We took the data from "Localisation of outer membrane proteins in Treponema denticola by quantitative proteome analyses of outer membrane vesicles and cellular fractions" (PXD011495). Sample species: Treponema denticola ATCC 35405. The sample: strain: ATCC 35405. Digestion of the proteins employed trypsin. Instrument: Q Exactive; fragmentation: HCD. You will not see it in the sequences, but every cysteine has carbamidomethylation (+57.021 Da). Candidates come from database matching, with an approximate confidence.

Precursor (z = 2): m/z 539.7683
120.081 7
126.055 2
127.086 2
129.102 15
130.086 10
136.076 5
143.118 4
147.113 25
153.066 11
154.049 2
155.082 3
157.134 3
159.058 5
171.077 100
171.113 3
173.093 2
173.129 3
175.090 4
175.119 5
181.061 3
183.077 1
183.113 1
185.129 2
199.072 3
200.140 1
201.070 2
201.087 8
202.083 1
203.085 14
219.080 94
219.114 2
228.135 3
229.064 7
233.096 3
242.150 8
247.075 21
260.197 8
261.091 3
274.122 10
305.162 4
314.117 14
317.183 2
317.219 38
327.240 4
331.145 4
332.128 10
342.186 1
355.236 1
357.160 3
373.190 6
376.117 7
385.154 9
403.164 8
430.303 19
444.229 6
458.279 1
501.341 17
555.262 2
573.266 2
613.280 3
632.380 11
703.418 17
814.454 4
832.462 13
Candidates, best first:
1. DMEAMAIGLK (high)
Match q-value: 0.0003; Taxon: Treponema denticola
Fragment ions:
y1-H2O	129.102
y1-NH3	130.086
internal IG-CO	143.118
y1	147.113
internal AI-CO	157.134
internal IG	171.113
internal EA-CO	173.093
internal AM-CO	175.090
internal EA-H2O	183.077
internal AI	185.129
internal EA	201.087
internal AM	203.085
a2	219.080
b2-H2O	229.064
internal ME-CO	233.096
internal AIG	242.150
b2	247.075
y2	260.197
internal ME	261.091
internal AMA	274.122
internal MEA-H2O	314.117
y3	317.219
internal MEA	332.128
internal AIGL	355.236
internal MAIG	373.190
b3	376.117
internal EAMA	403.164
y4	430.303
y5	501.341
y6	632.380
y7	703.418
y8-H2O	814.454
y8	832.462